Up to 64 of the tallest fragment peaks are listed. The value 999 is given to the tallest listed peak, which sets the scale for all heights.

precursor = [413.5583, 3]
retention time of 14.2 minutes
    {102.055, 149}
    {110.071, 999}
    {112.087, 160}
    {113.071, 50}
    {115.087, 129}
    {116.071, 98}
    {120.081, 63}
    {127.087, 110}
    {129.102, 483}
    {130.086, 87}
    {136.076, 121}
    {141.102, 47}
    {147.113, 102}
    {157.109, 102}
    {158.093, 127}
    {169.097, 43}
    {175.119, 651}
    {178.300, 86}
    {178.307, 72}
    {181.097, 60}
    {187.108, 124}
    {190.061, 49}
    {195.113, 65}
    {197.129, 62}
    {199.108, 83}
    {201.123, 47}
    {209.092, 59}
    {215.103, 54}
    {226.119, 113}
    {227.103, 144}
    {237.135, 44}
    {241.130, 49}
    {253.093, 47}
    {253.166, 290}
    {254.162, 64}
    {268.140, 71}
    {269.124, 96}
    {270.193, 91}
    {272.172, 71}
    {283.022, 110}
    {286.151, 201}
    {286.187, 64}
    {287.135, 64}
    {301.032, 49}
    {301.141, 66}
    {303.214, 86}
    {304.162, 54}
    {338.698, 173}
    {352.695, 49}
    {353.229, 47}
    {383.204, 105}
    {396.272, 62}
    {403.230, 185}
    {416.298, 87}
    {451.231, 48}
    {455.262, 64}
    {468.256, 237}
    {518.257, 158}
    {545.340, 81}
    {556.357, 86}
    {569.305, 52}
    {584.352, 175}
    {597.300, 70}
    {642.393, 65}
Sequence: LRVTNHDVER
Conf.: firm
Molecular formula: C51H87N19O17
Precursor error: +0.3 ppm
Bond coverage: 6 of 9
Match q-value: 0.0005
Protein match: Transferrin-like domain-containing protein (O3P69_000894, A0AAW0UVA1)
Position in protein: 279-288
Explained peaks: immonium E (102.055); immonium H (110.071); immonium R-NH3 (112.087); b2-NH3++ (127.087); y1-H2O (157.109); y1-NH3 (158.093); y1 (175.119); DV-CO internal (187.108); VT internal (201.123); DV internal (215.103); HD internal (253.093); b2-NH3 (253.166); b2 (270.193); y2-H2O (286.151); y2-NH3 (287.135); y2 (304.162); b6-NH3++ (352.695); y3 (403.230); b8++ (468.256); y4 (518.257); a5 (556.357); b5 (584.352)

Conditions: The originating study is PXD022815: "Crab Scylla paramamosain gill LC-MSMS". The sample was taken from Scylla paramamosain. The protease used was trypsin. Mass spectrometer Orbitrap Fusion Lumos, fragmentation HCD.